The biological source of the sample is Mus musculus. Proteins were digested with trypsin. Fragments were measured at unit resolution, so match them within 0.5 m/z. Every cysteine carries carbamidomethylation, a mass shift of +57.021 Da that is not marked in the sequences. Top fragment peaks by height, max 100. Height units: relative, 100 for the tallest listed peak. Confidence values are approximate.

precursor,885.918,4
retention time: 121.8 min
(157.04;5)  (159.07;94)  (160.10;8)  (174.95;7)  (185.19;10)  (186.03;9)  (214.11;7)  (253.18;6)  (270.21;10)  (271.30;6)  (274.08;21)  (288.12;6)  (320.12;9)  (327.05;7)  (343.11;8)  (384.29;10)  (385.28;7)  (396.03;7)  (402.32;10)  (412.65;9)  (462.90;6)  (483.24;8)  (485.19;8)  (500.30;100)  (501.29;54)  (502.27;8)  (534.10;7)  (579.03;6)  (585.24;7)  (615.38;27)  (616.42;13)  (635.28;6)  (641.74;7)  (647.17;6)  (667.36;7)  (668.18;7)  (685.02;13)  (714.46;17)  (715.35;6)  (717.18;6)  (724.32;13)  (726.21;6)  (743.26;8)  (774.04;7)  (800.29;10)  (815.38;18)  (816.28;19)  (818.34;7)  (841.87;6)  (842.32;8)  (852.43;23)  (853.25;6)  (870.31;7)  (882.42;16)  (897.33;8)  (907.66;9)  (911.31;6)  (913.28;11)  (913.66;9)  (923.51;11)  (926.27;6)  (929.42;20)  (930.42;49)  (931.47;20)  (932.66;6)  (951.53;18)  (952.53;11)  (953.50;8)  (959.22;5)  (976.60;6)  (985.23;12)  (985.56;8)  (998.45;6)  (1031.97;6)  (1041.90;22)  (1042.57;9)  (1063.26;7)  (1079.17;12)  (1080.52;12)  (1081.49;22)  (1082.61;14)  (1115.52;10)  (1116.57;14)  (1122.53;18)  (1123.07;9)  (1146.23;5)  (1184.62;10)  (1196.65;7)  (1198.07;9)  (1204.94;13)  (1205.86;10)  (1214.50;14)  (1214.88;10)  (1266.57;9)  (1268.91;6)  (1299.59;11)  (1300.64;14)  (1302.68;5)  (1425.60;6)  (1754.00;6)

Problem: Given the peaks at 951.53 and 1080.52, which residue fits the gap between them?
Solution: A gap of 128.99 fits glutamate (E), residue mass 129.04.

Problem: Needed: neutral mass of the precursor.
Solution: 3539.643 Da, obtained as 4 × (m/z − 1.00728).

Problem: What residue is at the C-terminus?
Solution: Arginine (R).

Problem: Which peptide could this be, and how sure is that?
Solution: IRNPWGQVEWTGKWNDNCPSWNTVDPEVR (0.99)

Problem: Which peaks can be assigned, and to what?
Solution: 157.04 is y1-H2O, 159.07 is imm W, 174.95 is y1, 253.18 is b2-NH3, 270.21 is b2, 274.08 is y2, 384.29 is b3, 483.24 is y4-NH3, 500.30 is y4, 615.38 is y5, 616.42 is y5 iso1, 667.36 is b5, 714.46 is y6, 715.35 is y6 iso1, 724.32 is b6, 815.38 is y7, 852.43 is b7, 853.25 is b7 iso1, 923.51 is a8, 929.42 is y8, 951.53 is b8, 952.53 is b8 iso1, 1041.90 is b17++, 1080.52 is b9, 1115.52 is y9, 1123.07 is b28+++, 1184.62 is y10-H2O, 1266.57 is b10, 1299.59 is y11